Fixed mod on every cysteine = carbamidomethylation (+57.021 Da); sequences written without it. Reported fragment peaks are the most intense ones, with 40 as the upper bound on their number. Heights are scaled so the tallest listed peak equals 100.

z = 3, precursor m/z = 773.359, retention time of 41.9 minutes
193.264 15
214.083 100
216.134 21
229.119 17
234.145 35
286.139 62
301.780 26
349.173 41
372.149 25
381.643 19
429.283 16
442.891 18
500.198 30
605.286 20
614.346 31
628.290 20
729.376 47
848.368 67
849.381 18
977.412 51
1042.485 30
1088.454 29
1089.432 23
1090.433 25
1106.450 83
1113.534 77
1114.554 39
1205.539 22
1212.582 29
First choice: LGDLSKPSEDAVEENEQQDSK
Est. probability: 0.99
Chemical formula: C94H152N26O42 | Bond coverage: 10 of 20 | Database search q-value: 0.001 | Species: Mus musculus | Measured neutral mass: 2317.055 Da | Stretches of unproven order: L1-D3, L4-K6, P7-D10, N15-E16, S20-K21
Ion assignments: 216.134: y2-18, 229.119: internal DL, 234.145: y2, 286.139: b3, 349.173: y3, 372.149: internal NEQ, 500.198: internal PSEDA, 605.286: y5, 614.346: b6, 848.368: y7, 977.412: y8, 1042.485: b10, 1088.454: y9-18, 1089.432: y9-17, 1090.433: y9-17 isotope, 1106.450: y9, 1113.534: b11, 1205.539: y10, 1212.582: b12

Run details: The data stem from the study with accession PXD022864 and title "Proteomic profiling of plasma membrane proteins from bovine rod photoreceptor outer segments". The study covers Bos taurus and Mus musculus. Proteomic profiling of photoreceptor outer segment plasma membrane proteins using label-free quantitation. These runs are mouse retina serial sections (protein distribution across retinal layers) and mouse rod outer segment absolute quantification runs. Experimental condition: material: retina serial section; section number: 1. Enzyme: trypsin. Acquisition details: instrument Q Exactive HF, fragmentation HCD.